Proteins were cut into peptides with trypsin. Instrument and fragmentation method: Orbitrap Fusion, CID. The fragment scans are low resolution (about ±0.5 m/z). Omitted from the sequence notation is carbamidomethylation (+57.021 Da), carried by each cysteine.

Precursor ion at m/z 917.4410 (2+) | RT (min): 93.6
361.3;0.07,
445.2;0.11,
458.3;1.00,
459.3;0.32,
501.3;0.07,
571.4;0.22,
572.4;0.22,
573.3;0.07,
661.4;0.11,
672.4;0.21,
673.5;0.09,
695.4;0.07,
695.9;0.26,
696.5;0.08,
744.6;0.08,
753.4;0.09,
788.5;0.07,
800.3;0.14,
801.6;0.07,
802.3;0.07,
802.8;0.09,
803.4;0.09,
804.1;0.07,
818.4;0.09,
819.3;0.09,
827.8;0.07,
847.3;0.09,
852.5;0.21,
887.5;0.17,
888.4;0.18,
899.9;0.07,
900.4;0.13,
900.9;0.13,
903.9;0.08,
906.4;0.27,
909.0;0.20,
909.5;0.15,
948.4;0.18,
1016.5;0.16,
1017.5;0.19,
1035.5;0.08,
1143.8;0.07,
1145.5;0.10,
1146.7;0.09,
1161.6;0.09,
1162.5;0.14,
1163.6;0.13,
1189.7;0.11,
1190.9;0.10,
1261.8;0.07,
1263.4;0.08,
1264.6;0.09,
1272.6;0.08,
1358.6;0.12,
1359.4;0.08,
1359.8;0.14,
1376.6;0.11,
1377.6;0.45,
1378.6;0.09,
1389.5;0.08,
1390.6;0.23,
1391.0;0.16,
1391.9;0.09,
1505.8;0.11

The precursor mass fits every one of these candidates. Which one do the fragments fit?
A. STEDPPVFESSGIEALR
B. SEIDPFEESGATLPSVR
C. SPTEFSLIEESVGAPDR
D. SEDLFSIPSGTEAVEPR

B, that is, SEIDPFEESGATLPSVR. Number of matched b and y ions: 0 for A, 16 for B, 3 for C and 6 for D.

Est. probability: 99%
Matched peaks: 361.3: y3+, 445.2: b4+, 458.3: y4+, 459.3: y4+ isotope, 571.4: y5+, 661.4: a6+, 672.4: y6+, 673.5: y6+ isotope, 695.4: y13++, 800.3: b7-H2O+ or y8+, 818.4: b7+, 887.5: y9+, 1016.5: y10+ or b9-H2O+, 1145.5: y11+ or b11-NH3+, 1162.5: b11+, 1163.6: b11+ isotope, 1263.4: b12+, 1358.6: b13-H2O+, 1359.4: b13-H2O+ isotope, 1376.6: b13+